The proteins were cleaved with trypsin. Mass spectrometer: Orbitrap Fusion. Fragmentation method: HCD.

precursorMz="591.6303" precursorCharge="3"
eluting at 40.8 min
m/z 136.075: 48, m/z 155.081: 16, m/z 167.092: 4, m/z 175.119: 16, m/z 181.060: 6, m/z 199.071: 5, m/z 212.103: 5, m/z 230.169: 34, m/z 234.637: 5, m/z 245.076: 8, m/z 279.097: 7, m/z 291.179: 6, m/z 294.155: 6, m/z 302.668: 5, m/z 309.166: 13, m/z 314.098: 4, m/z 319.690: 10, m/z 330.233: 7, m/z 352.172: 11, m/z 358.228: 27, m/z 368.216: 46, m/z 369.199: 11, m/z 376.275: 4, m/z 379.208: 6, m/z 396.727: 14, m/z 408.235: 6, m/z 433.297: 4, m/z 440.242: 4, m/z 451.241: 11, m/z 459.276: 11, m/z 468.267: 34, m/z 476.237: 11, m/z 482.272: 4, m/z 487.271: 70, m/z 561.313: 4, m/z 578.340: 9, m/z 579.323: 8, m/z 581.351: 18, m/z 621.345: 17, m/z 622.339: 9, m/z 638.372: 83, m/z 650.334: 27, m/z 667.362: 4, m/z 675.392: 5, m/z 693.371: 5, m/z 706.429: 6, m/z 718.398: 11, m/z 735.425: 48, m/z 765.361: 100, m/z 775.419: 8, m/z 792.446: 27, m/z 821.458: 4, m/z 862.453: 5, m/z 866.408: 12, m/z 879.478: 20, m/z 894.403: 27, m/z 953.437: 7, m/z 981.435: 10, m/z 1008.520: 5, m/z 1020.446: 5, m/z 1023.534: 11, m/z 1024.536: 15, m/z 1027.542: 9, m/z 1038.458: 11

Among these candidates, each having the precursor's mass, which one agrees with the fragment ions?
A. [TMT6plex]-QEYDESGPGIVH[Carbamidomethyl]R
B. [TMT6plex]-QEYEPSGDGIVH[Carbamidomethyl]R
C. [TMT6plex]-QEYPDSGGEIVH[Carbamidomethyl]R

A fits best. Matched b and y ions by option: 22 for A, 11 for B and 9 for C.

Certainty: high, 90%
Peak labels: b4 at 765.361, y5 at 638.372, b2 at 487.271, immonium Y at 136.075, y6 at 735.425, y6^2 at 368.216, whole tag at 230.169, y3 at 468.267, b3 at 650.334, b5 at 894.403, b1 at 358.228, y7 at 792.446, y8 at 879.478, y4 at 581.351, y5-NH3 at 621.345, y1 at 175.119, internal-GP at 155.081, y7^2 at 396.727, a5 at 866.408, b7 at 1038.458, a2 at 459.276, y3-NH3 at 451.241, y2-NH3 at 352.172, y6-NH3 at 718.398, y2 at 369.199, b6 at 981.435, y5^2 at 319.690, a3 at 622.339, y7-NH3 at 775.419, internal-DE at 245.076, a1 at 330.233, a6 at 953.437, internal-YD at 279.097, internal-VH[Carbamidomethyl] at 294.155, y4^2 at 291.179, y8-NH3 at 862.453, internal-GPG at 212.103, b7-H2O at 1020.446, y9 at 1008.520, y3^2 at 234.637, internal-PGIVH[Carbamidomethyl] at 561.313, y8^2 at 440.242